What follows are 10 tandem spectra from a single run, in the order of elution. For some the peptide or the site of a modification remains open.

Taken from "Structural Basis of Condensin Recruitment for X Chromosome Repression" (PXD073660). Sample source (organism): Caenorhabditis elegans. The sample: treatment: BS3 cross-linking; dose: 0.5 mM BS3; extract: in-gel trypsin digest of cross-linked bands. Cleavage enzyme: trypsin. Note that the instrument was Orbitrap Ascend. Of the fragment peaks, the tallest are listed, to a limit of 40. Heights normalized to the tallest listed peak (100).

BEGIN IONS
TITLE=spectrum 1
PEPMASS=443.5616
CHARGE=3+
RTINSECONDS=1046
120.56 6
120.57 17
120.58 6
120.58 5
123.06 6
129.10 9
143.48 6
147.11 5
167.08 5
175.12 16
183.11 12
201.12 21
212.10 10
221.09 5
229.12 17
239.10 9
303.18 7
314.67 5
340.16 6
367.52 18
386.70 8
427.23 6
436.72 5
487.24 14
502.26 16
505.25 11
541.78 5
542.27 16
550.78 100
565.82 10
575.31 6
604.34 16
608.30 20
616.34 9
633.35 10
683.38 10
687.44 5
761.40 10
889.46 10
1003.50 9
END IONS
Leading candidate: IDPNQQKW[Oxidation]QR
Reliability: probable, 90%
Also possible: -
Intensity explained: 65%
Backbone bonds with an ion: 9 of 9
Peak identities:
175.12: y1
201.12: a2
212.10: internal PN
229.12: b2
303.18: y2
340.16: internal PNQ
367.52: y8^3
436.72: y6-NH3^2
487.24: y3-H2O
502.26: y7^2
505.25: y3
542.27: y8-NH3^2
550.78: y8^2
608.30: y9^2
633.35: y4
761.40: y5
889.46: y6
1003.50: y7

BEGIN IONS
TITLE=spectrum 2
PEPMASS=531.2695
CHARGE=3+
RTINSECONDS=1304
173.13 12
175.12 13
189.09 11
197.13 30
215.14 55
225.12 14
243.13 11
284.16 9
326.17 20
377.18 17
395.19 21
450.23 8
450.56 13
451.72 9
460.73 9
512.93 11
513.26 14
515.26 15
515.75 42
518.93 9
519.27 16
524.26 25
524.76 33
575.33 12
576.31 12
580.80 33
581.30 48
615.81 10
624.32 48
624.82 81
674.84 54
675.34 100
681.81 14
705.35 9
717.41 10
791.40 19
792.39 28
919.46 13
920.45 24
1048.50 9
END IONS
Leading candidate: ELTSLQQSEASN[Deamidated]RK
Reliability: probable, 85%
Also possible: ELTSLQQ[Deamidated]SEASNRK (unlikely, 5%)
Positional isomers that this scan does not fully resolve.
Intensity explained: 57%
Backbone bonds with an ion: 8 of 13
Peak identities, taking the likeliest candidate:
189.09: internal TS
215.14: a2
225.12: b2-H2O
243.13: b2
326.17: b3-H2O
450.56: y12^3
451.72: y8-H2O^2
460.73: y8^2
515.75: y9-H2O^2
524.76: y9^2
576.31: y5
581.30: y10^2
615.81: y11-H2O^2
624.82: y11^2
675.34: y12^2
705.35: y6
792.39: y7
920.45: y8
1048.50: y9

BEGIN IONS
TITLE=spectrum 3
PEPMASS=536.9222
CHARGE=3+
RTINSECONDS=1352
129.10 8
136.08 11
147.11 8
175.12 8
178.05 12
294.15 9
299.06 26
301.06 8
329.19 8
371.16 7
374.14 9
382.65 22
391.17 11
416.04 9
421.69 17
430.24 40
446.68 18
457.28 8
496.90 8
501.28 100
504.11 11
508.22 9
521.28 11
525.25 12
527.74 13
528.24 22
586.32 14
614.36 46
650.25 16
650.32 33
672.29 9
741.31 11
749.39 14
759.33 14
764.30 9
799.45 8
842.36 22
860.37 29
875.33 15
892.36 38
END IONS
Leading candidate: [Delta:H(2)C(2)]-ASERDSSTVENLM[Oxidation]K
Reliability: likely, 80%
Also possible: -
Peak identities:
129.10: y1-H2O
147.11: y1
294.15: y2
371.16: b7-H2O^2
421.69: b8-H2O^2
521.28: y4
586.32: y5-CH4SO
650.32: y5
672.29: b6
741.31: b7-H2O
749.39: y6
759.33: b7
842.36: b8-H2O
860.37: b8

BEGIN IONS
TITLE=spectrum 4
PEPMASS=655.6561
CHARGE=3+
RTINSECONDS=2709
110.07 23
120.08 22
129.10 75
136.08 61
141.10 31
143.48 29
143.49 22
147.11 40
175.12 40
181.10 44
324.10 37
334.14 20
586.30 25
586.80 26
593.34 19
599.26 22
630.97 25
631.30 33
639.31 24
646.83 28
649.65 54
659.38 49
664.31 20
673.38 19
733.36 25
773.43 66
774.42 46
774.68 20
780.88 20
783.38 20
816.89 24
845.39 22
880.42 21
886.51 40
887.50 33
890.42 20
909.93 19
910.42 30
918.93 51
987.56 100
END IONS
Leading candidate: KFEWLSDEEAHFNK[Carbamidomethyl]K
Reliability: unlikely, 10%
Also possible: KFEWLSDEE[Carbamidomethyl]AHFNKK (unlikely, 10%); KFEWLSD[Carbamidomethyl]EEAHFNKK (unlikely, 10%); KFEWLSDE[Carbamidomethyl]EAHFNKK (unlikely, 5%)
Positional isomers that this scan does not fully resolve.
Peak identities, taking the likeliest candidate:
110.07: imm(H)
120.08: imm(F)
129.10: y1-H2O
147.11: y1
593.34: y4
649.65: precursor-H2O^3
780.88: y12^2
845.39: y13^2
909.93: b14^2
910.42: y14-NH3^2
918.93: y14^2

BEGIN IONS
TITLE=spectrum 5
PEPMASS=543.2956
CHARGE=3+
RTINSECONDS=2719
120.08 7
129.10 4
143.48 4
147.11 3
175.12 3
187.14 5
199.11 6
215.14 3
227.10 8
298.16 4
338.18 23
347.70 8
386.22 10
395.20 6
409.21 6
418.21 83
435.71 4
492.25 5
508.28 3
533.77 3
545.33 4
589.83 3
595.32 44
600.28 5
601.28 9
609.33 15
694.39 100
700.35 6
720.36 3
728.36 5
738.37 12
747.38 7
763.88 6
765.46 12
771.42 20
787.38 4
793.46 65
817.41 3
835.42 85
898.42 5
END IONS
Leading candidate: [Acetyl]-IRPADVVPETIM[Oxidation]TK
Reliability: likely, 75%
Also possible: -
Peak identities:
129.10: y1-H2O
147.11: y1
187.14: internal TI-CO
199.11: internal PE-CO
215.14: internal TI
227.10: internal PE
298.16: b5^2
347.70: b6^2
386.22: y7-CH4SO^2
395.20: y3
409.21: y7-H2O^2
418.21: y7^2
508.28: y4
545.33: y5-CH4SO
595.32: b5
609.33: y5
694.39: b6
720.36: y6-H2O
738.37: y6
765.46: a7
771.42: y7-CH4SO
793.46: b7
817.41: y7-H2O
835.42: y7

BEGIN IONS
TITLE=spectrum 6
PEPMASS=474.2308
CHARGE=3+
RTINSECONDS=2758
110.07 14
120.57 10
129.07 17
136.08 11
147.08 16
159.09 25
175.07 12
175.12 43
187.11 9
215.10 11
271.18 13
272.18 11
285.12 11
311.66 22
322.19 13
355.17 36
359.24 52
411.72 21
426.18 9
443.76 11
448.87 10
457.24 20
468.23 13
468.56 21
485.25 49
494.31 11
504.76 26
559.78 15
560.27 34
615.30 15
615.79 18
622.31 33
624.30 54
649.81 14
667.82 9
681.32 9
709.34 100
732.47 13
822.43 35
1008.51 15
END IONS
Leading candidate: no reliable match

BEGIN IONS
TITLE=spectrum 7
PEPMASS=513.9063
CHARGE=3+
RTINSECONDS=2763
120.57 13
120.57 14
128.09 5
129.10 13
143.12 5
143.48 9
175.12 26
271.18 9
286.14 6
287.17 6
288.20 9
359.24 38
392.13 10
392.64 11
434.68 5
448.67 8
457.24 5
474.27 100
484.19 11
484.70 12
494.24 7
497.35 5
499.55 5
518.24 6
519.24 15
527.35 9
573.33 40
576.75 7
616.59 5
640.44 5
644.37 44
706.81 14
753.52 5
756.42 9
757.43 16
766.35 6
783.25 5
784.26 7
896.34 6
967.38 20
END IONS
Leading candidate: KLM[Oxidation]DPELAVDALR + an iron(III) ion in place of three protons (+52.911 Da) (site open)
Reliability: probable, 90%
Also possible: -
Peak identities:
175.12: y1
271.18: y2-NH3
286.14: internal AVD
287.17: y5^2
288.20: y2
359.24: y3
392.13: b6^2
448.67: b7^2
457.24: y4-NH3
474.27: y4
484.19: b8^2
484.70: b8^2 M+1
573.33: y5
644.37: y6
783.25: b6
896.34: b7
967.38: b8

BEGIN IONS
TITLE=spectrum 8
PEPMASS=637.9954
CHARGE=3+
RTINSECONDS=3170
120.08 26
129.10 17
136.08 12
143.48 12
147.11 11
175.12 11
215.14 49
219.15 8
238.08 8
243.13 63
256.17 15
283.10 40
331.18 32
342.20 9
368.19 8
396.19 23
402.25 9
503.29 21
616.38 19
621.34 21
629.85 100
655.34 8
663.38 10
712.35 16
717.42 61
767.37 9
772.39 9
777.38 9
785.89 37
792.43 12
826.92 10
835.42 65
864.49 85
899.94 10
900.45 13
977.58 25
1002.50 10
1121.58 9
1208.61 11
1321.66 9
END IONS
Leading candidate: LEVFNTSDTLESKVW[Oxidation]K
Reliability: likely, 75%
Also possible: -
Peak identities:
120.08: imm(F)
129.10: y1-H2O
147.11: y1
215.14: a2
243.13: b2
331.18: y2-H2O
342.20: b3
655.34: y11^2
663.38: y5
712.35: y12^2
777.38: y13-NH3^2
785.89: y13^2
792.43: y6
826.92: y14-NH3^2
835.42: y14^2
899.94: y15^2
900.45: y15^2 M+1
1121.58: y9
1208.61: y10

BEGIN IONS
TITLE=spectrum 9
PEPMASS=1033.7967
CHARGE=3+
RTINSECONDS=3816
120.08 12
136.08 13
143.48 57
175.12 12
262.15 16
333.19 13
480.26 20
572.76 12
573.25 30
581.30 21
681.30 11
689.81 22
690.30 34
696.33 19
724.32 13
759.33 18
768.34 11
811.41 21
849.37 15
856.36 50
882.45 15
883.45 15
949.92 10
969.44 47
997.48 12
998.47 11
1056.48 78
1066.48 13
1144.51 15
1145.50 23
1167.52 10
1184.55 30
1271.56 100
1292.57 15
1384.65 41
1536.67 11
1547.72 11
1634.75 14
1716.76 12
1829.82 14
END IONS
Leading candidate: MSTLH[Carbamidomethyl]ALADM[Oxidation]FSSSYLSQSLC[Carbamidomethyl]DTFASR
Reliability: possible, 40%
Also possible: [Carbamidomethyl]-MSTLHALADM[Oxidation]FSSSYLSQSLC[Carbamidomethyl]DTFASR (unlikely, 20%)
Positional isomers that this scan does not fully resolve.
Peak identities, taking the likeliest candidate:
120.08: imm(F)
136.08: imm(Y)
175.12: y1
262.15: y2
333.19: y3
480.26: y4
572.76: b10^2
581.30: y5
689.81: b12^2
696.33: y6
724.32: b13-H2O^2
811.41: b7
849.37: b15-H2O^2
856.36: y7
882.45: b8
969.44: y8
997.48: b9
1056.48: y9
1144.51: b10
1167.52: y10-NH3
1184.55: y10
1271.56: y11
1384.65: y12
1547.72: y13
1634.75: y14

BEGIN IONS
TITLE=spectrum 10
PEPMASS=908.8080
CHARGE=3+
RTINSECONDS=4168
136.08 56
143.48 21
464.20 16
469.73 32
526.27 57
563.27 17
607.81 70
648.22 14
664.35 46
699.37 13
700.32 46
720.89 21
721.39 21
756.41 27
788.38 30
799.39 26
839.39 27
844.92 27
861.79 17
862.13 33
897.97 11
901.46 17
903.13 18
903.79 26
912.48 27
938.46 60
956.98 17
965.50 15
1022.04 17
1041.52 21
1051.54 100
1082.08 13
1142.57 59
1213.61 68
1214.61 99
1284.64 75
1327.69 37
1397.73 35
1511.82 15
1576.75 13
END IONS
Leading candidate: unknown